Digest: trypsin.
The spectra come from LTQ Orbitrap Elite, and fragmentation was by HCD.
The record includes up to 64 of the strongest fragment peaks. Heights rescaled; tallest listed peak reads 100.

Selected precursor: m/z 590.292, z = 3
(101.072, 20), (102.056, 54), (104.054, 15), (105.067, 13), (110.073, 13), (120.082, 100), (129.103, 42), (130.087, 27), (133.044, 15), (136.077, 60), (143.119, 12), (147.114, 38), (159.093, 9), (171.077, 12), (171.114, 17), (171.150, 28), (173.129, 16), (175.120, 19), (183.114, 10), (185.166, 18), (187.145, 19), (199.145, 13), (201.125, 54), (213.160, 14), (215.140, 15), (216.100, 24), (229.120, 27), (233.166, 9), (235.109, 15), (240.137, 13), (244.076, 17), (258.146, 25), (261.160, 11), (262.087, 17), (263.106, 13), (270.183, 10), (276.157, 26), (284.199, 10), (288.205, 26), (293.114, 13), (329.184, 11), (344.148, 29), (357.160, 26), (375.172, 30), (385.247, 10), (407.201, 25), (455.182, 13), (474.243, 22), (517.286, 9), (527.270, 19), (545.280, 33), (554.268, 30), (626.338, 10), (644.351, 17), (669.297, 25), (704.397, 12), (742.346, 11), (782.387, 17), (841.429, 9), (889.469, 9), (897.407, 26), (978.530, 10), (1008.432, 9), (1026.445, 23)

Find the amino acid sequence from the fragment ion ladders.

The precursor sits at m/z 590.292 with charge 3+, so the neutral mass is 1767.854 Da.

Reading the y ions from the C-terminus, with water plus a proton (19.018) as the start:
y1 147.114: +128.096 = K
y2 276.157: +129.043 = E
y3 407.201: +131.044 = M
y4 554.268: +147.067 = F
y5 669.297: +115.029 = D
y6 782.387: +113.090 = L/I
y7 897.407: +115.020 = D
y8 1026.445: +129.038 = E
Beyond the last y ion, up to the whole peptide (MH+): 742.42 = a gap, left open

Stepping through the b ions from the N-terminus, beginning from a proton (1.007):
b2 262.087: +261.080 = possibly C(+57.02) + T, or M(+15.99) + N (order not shown)
b3 375.172: +113.085 = L/I
b4 474.243: +99.071 = V
b5 545.280: +71.037 = A
b6 644.351: +99.071 = V

Across the two ladders, b 644.351 to the complement of y 1026.445: 99.07 = V

Putting the steps together: {261.080}LVAVVEDLDFMEK. This is not a full sequence. L is written for L/I.

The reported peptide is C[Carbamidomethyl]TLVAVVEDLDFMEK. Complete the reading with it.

C[Carbamidomethyl]T accounts for the 261.080 gap (calc. 261.078).
Whole peptide: calculated 1767.842 Da, measured 1767.854.

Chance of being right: 99%
Fragment annotation: imm E 102.056 | imm M 104.054 | imm F 120.082 | y1-H2O 129.103 | y1-NH3 130.087 | a1 133.044 | internal-VA-CO 143.119 | y1 147.114 | internal-VA 171.114 | internal-VV-CO 171.150 | internal-LV-CO 185.166 | internal-TL-CO 187.145 | internal-VV 199.145 | internal-VE-CO 201.125 | internal-LV 213.160 | internal-TL 215.140 | internal-VE 229.120 | internal-DF-CO 235.109 | b2-H2O 244.076 | y2-H2O 258.146 | b2 262.087 | internal-DF 263.106 | internal-VAV 270.183 | y2 276.157 | internal-LVA 284.199 | internal-VED 344.148 | b3-H2O 357.160 | b3 375.172 | internal-TLVA 385.247 | y3 407.201 | b4 474.243 | a5 517.286 | b5-H2O 527.270 | b5 545.280 | y4 554.268 | b6-H2O 626.338 | b6 644.351 | y5 669.297 | y6 782.387 | y7 897.407 | y8-H2O 1008.432 | y8 1026.445